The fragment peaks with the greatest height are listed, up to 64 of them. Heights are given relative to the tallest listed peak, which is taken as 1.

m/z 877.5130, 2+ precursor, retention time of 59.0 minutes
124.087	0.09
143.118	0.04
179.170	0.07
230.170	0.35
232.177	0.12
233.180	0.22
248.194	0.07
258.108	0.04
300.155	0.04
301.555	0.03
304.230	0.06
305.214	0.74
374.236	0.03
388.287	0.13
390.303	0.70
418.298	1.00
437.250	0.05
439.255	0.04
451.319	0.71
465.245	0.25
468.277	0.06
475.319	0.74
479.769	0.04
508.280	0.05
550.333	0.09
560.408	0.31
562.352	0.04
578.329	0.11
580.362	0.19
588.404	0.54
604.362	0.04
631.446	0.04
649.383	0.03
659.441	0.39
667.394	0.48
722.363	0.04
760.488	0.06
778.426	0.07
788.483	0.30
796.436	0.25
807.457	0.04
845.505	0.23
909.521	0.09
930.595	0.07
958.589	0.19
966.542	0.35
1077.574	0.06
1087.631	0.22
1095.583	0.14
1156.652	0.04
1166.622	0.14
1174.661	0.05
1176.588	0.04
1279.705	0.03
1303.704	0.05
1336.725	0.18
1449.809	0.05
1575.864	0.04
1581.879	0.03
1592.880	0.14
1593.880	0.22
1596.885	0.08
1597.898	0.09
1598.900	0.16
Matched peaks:
y1 +K(+304.21) 451.32
y2 +E 580.36
y3 +S 667.39
y4 +E 796.44
y5 +L 909.52
y6 +G 966.54
y7 +E 1095.58
y8 +A 1166.62
y9 +L 1279.71
y10 +G 1336.73
b1 +(+304.21)-I 418.30
b2 +G 475.32
b3 +L 588.40
b4 +A 659.44
b5 +E 788.48
b6 +G 845.51
b7 +L 958.59
b8 +E 1087.63
b9 +S 1174.66
b10 +E 1303.70
y2-18 562.35
y3-18 649.38
y4-18 778.43
y7-18 1077.57
b9-18 1156.65
a1 390.30
a3 560.41
a4 631.45
a5 760.49
a7 930.60
int. AEG 258.11
int. EGL 300.16
intact tag 305.21
Best candidate: (+304.21)-IGLAEGLESEK(+304.21)
ID confidence: 99%
Other possibilities: n/a
Chemical formula: C65[13C]14H134N14[15N]4O25; Precursor error: -0.2 ppm; Cleavages seen: 10 of 10; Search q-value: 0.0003; Protein: Receptor-type tyrosine-protein phosphatase zeta (Ptprz1, Q62656); Protein's organism: Rattus norvegicus; Precursor neutral mass: 1753.011 Da

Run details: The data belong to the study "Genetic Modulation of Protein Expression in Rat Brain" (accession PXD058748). Sample from Rattus norvegicus. Experimental condition: material: whole brain. Digest: trypsin. The instrument in this experiment was Orbitrap Fusion; ions were fragmented by HCD.